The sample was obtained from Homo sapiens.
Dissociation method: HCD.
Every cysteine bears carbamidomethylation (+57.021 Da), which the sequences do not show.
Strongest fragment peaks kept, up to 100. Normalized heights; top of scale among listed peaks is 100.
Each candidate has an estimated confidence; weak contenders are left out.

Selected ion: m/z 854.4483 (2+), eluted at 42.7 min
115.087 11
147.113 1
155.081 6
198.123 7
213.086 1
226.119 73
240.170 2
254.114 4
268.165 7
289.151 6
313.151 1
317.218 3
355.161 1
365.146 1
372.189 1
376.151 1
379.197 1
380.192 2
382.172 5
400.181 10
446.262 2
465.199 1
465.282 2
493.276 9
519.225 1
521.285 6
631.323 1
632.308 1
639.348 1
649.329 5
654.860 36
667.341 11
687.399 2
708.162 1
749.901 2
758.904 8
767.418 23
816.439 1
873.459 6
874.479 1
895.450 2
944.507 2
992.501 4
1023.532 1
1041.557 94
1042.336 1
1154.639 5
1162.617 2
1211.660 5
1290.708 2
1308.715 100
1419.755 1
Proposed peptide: SSPQPGLPAGEQLEGLK
Match probability: 99%
Intensity explained: 91%
Cleavages seen: 12 of 16
Protein: Cell division cycle-associated protein 3 (CDCA3, Q99618)
Protein positions: 43-59
Measured neutral mass: 1706.882 Da
Order not fixed by the main ion series: P3-Q4, Q12-L13, G15-L16
Fragment annotation: 147.113 = y1, 155.081 = int PG, 198.123 = int PQ-CO, 226.119 = int PQ, 254.114 = b3-H2O, 268.165 = int PGL, 313.151 = int SPQ, 317.218 = y3, 355.161 = int PAGE, 372.189 = a4, 380.192 = int PQPG, 382.172 = b4-H2O, 400.181 = b4, 446.262 = y4, 493.276 = int PQPGL, 521.285 = y10²⁺, 639.348 = a7, 649.329 = b7-H2O, 654.860 = y13²⁺, 667.341 = b7, 687.399 = y6, 758.904 = y15-NH3²⁺, 767.418 = y15²⁺, 816.439 = y7, 873.459 = y8, 944.507 = y9, 1041.557 = y10, 1154.639 = y11, 1211.660 = y12, 1290.708 = y13-H2O, 1308.715 = y13, 1419.755 = y14-NH3